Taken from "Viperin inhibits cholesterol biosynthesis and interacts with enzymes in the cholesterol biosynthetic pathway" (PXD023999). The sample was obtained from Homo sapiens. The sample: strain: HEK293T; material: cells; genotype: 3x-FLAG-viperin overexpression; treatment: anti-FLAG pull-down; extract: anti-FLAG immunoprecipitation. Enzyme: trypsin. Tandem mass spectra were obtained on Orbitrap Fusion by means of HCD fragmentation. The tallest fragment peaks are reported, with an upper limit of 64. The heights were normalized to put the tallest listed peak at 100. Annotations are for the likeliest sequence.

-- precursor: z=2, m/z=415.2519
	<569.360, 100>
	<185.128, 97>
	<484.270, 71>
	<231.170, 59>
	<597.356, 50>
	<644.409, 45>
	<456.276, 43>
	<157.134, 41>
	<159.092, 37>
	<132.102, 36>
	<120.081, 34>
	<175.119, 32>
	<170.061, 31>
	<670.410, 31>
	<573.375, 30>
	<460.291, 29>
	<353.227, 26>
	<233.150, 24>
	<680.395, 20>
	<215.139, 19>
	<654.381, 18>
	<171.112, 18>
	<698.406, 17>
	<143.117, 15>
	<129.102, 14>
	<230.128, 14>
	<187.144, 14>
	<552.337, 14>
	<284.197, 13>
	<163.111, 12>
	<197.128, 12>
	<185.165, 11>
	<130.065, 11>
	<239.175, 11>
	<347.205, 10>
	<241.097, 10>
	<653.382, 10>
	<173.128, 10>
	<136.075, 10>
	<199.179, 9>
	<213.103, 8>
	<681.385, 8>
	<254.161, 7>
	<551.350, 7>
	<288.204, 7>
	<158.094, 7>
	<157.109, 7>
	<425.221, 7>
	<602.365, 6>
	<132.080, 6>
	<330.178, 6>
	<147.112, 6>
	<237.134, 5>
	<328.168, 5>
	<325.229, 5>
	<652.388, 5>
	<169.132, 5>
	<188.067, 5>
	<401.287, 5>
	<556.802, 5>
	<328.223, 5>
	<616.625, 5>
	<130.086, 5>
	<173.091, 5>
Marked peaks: 132.102 -> y1, 233.150 -> y2, 254.161 -> b2, 353.227 -> b3, 484.270 -> b4, 597.356 -> b5, 698.406 -> b6, 215.139 -> y2-H2O, 328.223 -> y3-H2O, 237.134 -> b2-NH3, 680.395 -> b6-H2O, 681.385 -> b6-NH3, 456.276 -> a4, 569.360 -> a5, 670.410 -> a6, 328.168 -> int(PVM)
Interpretation: RPVMLTL (prob. 0.95)
Mods: none
Molecular formula: C37H68N10O9S
Calculated mass: 828.4891 Da
Share of listed intensity explained: 37%
Backbone bonds with an ion: 5 of 6
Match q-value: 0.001
Protein: E3 ubiquitin-protein ligase HUWE1 (HUWE1, Q7Z6Z7)
Residues: 1676-1682
Measured neutral mass: 828.489 Da
Peptide ends: one end was not made by the enzyme
Order not shown by the fragments: R1-P2